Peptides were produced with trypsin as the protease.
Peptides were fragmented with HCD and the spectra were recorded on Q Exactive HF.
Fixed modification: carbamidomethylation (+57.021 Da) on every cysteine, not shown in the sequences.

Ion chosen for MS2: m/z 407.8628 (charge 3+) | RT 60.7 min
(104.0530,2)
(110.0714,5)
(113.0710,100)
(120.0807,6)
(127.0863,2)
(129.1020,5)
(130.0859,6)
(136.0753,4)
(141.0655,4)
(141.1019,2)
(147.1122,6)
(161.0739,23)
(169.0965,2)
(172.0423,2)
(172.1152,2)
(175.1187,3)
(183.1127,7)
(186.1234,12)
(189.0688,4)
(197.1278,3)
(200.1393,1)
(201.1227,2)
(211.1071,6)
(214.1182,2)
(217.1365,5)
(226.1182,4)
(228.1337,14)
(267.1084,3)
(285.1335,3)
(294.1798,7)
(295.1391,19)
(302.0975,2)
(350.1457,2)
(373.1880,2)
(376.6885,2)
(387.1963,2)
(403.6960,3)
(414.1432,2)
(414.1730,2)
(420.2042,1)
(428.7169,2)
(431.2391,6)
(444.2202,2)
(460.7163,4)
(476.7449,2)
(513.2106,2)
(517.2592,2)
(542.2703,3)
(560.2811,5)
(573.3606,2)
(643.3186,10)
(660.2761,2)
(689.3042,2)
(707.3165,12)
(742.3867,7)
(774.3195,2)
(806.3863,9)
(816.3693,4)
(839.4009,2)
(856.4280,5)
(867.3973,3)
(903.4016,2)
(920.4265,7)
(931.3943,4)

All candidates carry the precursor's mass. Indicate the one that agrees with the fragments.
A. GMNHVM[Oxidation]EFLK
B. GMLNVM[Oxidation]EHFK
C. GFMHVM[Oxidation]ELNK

B fits best. Matches among the b and y ions: 3 for A, 11 for B and 1 for C.

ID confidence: high, 99%
Assignments:
104.0530  imm. M
110.0714  imm. H
120.0807  imm. F
129.1020  y1-H2O
130.0859  y1-NH3
147.1122  y1
161.0739  a2
189.0688  b2
294.1798  y2
403.6960  y6 2+
414.1432  int M[Oxidation]EH
414.1730  int EHF
428.7169  y7-CH4SO 2+
431.2391  y3
460.7163  y7 2+
513.2106  int VM[Oxidation]EH
517.2592  y8 2+
542.2703  y4-H2O
560.2811  y4
643.3186  y5-CH4SO
689.3042  y5-H2O
707.3165  y5
742.3867  y6-CH4SO
774.3195  b7-NH3
806.3863  y6
856.4280  y7-CH4SO
903.4016  y7-NH3
920.4265  y7